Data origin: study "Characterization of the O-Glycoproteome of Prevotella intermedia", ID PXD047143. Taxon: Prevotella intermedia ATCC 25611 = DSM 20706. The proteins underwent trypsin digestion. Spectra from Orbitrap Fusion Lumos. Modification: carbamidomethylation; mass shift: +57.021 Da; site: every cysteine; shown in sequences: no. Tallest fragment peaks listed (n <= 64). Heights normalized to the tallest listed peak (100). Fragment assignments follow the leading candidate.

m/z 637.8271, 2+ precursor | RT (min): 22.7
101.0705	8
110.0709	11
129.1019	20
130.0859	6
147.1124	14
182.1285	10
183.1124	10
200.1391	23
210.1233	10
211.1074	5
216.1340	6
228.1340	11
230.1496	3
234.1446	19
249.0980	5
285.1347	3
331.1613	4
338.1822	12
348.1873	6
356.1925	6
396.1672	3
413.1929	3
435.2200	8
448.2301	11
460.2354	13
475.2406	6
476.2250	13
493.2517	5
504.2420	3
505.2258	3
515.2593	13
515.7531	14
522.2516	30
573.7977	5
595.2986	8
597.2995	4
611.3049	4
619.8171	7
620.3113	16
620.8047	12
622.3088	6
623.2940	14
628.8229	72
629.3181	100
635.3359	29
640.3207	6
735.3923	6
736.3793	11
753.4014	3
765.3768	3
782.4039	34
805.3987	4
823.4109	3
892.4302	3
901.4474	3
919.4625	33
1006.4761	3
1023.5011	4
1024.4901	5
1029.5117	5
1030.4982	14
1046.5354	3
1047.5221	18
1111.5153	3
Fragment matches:
147.1124  y1 +K
234.1446  y2 +S
348.1873  y3 +N
435.2200  y4 +S
522.2516  y5 +S
635.3359  y6 +L
782.4039  y7 +F
919.4625  y8 +H
460.2354  y8++
1047.5221  y9 +Q
573.7977  y10++ +V
228.1340  b2 +QV
356.1925  b3 +Q
493.2517  b4 +H
640.3207  b5 +F
753.4014  b6 +L
129.1019  y1-H2O
130.0859  y1-NH3
216.1340  y2-H2O
331.1613  y3-NH3
504.2420  y5-H2O
505.2258  y5-NH3
765.3768  y7-NH3
901.4474  y8-H2O
1029.5117  y9-H2O
1030.4982  y9-NH3
515.2593  y9-H2O++
515.7531  y9-NH3++
210.1233  b2-H2O
211.1074  b2-NH3
338.1822  b3-H2O
475.2406  b4-H2O
476.2250  b4-NH3
622.3088  b5-H2O
623.2940  b5-NH3
735.3923  b6-H2O
736.3793  b6-NH3
823.4109  b7-NH3
1023.5011  b9-H2O
1024.4901  b9-NH3
1111.5153  b10-NH3
101.0705  a1
200.1391  a2
628.8229  p-H2O++
629.3181  p-NH3++
285.1347  int. HF
413.1929  int. QHF
110.0709  Imm-H
Possible sequences:
1. QVQHFLSSNSK	0.99
Modified residues: none
Monoisotopic mass: 1273.6415 Da
Precursor error: -1.5 ppm
Share of listed intensity explained: 86%
Cleavages seen: 10 of 10
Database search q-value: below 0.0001
Measured neutral mass: 1273.640 Da
Order not shown by the fragments: none